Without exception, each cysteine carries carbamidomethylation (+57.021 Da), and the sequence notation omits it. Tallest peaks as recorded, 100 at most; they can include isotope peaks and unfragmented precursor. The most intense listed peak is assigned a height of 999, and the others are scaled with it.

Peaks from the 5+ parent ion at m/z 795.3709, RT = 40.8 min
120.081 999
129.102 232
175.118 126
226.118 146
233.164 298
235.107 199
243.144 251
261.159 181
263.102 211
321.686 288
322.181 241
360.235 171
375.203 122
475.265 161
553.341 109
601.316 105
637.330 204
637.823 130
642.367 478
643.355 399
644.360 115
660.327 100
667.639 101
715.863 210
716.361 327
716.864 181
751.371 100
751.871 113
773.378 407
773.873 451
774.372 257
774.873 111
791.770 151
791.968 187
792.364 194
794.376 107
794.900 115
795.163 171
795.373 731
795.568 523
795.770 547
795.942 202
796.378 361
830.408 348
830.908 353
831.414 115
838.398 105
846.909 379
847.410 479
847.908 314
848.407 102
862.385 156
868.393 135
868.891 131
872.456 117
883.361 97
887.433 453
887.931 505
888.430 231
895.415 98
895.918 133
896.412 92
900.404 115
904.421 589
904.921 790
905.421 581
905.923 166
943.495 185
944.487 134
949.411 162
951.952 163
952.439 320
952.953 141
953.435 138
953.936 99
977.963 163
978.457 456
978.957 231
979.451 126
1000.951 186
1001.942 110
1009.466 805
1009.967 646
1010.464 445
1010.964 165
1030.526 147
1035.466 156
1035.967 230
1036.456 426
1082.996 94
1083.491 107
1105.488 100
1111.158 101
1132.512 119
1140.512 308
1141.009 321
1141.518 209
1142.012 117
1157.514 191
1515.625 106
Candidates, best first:
- LFNKPSIDDSRPMSANEDFDFDTEEKATEPANGKR as its M+1 isotope - 0.90
Chemical formula: C169H259N47O62S
Bonds covered: 19 of 34
Protein match: Putative ankyrin repeat domain-containing protein 26-like protein (ANKRD26P1, Q6NSI1)
Location: 267-301
Species: Homo sapiens
Residues whose order the peaks leave open: L1-F2, K4-D9, P12-M13, S14-A15, T23-K26, T28-E29, P30-N32, G33-K34
Identified fragments: 175.118 (y1); 360.235 (y3); 642.367 (y6); 321.686 (y6(2+)); 872.456 (y8); 943.495 (y9); 715.863 (y13(2+)); 773.378 (y14(2+)); 846.909 (y15(2+)); 904.421 (y16(2+)); 977.963 (y17(2+)); 1035.466 (y18(2+)); 900.404 (y24(3+)); 952.439 (y25(3+)); 261.159 (b2); 375.203 (b3); 1030.526 (b9); 637.330 (b11(2+)); 751.371 (b13(2+)); 830.408 (b15(2+)); 887.433 (b16(2+)); 951.952 (b17(2+)); 1009.466 (b18(2+)); 1082.996 (b19(2+)); 1140.512 (b20(2+)); 838.398 (y15-NH3(2+)); 895.415 (y16-H2O(2+)); 895.918 (y16-NH3(2+)); 243.144 (b2-H2O); 1000.951 (b18-NH3(2+)); 233.164 (a2); 791.770 (prec-NH3(5+)); 235.107 (internal-DF-CO); 263.102 (internal-DF); 120.081 (imm(F)); 716.361 (y13(2+) 13C); 716.864 (y13(2+) 13C2); 751.871 (b13(2+) 13C); 773.873 (y14(2+) 13C); 774.372 (y14(2+) 13C2); 774.873 (y14(2+) 13C3); 791.968 (prec-NH3(5+) 13C); 830.908 (b15(2+) 13C); 831.414 (b15(2+) 13C2); 847.410 (y15(2+) 13C); 847.908 (y15(2+) 13C2); 848.407 (y15(2+) 13C3); 887.931 (b16(2+) 13C); 888.430 (b16(2+) 13C2); 896.412 (y16-NH3(2+) 13C); 904.921 (y16(2+) 13C); 905.421 (y16(2+) 13C2); 905.923 (y16(2+) 13C3); 978.457 (y17(2+) 13C); 978.957 (y17(2+) 13C2); 979.451 (y17(2+) 13C3); 1009.967 (b18(2+) 13C); 1010.464 (b18(2+) 13C2); 1010.964 (b18(2+) 13C3); 1035.967 (y18(2+) 13C); 1083.491 (b19(2+) 13C); 1141.009 (b20(2+) 13C); 1141.518 (b20(2+) 13C2); 1142.012 (b20(2+) 13C3)

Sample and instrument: Derived from Homo sapiens. Protease for the digest: trypsin. Ions fragmented via HCD.